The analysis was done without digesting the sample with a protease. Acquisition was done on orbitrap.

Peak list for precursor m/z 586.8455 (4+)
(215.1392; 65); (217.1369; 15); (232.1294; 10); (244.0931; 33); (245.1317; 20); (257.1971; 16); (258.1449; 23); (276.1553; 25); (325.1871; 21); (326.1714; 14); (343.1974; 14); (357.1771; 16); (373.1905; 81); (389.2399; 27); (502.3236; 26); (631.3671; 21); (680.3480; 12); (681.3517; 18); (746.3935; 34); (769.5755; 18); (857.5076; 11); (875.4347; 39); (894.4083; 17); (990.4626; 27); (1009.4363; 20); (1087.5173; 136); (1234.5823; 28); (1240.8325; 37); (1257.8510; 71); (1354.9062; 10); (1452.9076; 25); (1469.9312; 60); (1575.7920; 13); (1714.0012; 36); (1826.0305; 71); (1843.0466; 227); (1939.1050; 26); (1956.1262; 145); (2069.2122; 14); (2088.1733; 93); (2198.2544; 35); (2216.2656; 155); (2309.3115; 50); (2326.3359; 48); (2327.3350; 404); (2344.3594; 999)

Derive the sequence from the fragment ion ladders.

The precursor sits at m/z 586.8455 with charge 4+, so the neutral mass is 2343.353 Da.

Here is the y series, read from the C-terminus and starting from water plus a proton (19.018):
y2 276.1553: +257.1375 = possibly E + K, or R + T (order not shown)
y3 389.2399: +113.0846 = L/I
y4 502.3236: +113.0837 = L/I
y5 631.3671: +129.0435 = E
y6 746.3935: +115.0264 = D
y7 875.4347: +129.0412 = E
y8 990.4626: +115.0279 = D
y9 1087.5173: +97.0547 = P
y10 1234.5823: +147.0650 = F
y? 1575.7920: +341.2097 = a gap, not read here
y? 2088.1733: +512.3813 = a gap, not read here
y? 2216.2656: +128.0923 = K
Interval from the last y ion to the full peptide (MH+): 128.09 = K

b ions in order from the N-terminus, measured from a proton (1.007):
b2 257.1971: +256.1898 = perhaps K + K
b? 769.5755: +512.3784 = a gap, not read here
b? 1257.8510: +488.2755 = a gap, not read here
b? 1354.9062: +97.0552 = P
b? 1469.9312: +115.0250 = D
b? 1714.0012: +244.0700 = possibly D + E, or M(+15.99) + P (order not shown)
b? 1843.0466: +129.0454 = E
b? 1956.1262: +113.0796 = L/I
b? 2069.2122: +113.0860 = L/I
b? 2198.2544: +129.0422 = E
From the final b ion to the full peptide (MH+, water subtracted): 128.10 = K

Together the steps give KK[gap 512.3784][gap 341.2097]FPDEDELLEK, with each open stretch written as its mass. Leu and Ile weigh the same, so both are written L.

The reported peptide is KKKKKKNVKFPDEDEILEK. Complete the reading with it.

512.3784: KKKK, 512.380 by calculation
341.2097: NVK, 341.206 by calculation
Its calculated mass is 2343.353 Da, and the precursor gives 2343.353.

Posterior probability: 0.99
Ions assigned:
276.1553 → y2
389.2399 → y3
502.3236 → y4
631.3671 → y5
746.3935 → y6
875.4347 → y7
990.4626 → y8
1087.5173 → y9
1234.5823 → y10
1575.7920 → y13
2088.1733 → y17
2216.2656 → y18
257.1971 → b2
769.5755 → b6
1257.8510 → b10
1354.9062 → b11
1469.9312 → b12
1714.0012 → b14
857.5076 → b14^2
1843.0466 → b15
1956.1262 → b16
2069.2122 → b17
2198.2544 → b18
258.1449 → y2-H2O
1240.8325 → b10-NH3
1452.9076 → b12-NH3
1826.0305 → b15-NH3
1939.1050 → b16-NH3
2344.3594 → prec